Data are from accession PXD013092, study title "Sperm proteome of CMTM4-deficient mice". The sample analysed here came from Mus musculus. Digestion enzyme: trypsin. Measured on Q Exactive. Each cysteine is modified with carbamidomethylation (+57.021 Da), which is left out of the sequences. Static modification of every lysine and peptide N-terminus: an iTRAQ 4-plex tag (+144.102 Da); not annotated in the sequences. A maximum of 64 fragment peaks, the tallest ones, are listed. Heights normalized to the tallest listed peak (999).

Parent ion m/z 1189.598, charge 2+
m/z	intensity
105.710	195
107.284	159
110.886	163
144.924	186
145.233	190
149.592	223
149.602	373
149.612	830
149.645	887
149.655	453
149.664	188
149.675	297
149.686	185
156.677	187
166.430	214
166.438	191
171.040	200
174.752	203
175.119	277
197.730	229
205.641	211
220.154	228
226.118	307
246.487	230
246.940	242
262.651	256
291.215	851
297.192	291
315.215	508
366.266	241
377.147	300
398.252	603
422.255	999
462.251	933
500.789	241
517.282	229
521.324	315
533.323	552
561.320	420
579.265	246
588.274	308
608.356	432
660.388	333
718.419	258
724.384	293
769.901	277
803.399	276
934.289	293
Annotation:
m/z 291.215: y1
m/z 315.215: b2
m/z 398.252: b3-CH4SO
m/z 422.255: y2
m/z 462.251: b3
m/z 521.324: y3
m/z 533.323: a4
m/z 561.320: b4
m/z 608.356: y4
m/z 660.388: b5-CH4SO
m/z 724.384: b5
Match: GLM(+15.99)VYANQVASDMMVSVMK
Confidence: 0.90
PTMs: oxidation on M3; Molecular formula: C96[13C]6H172N24[15N]2O30S4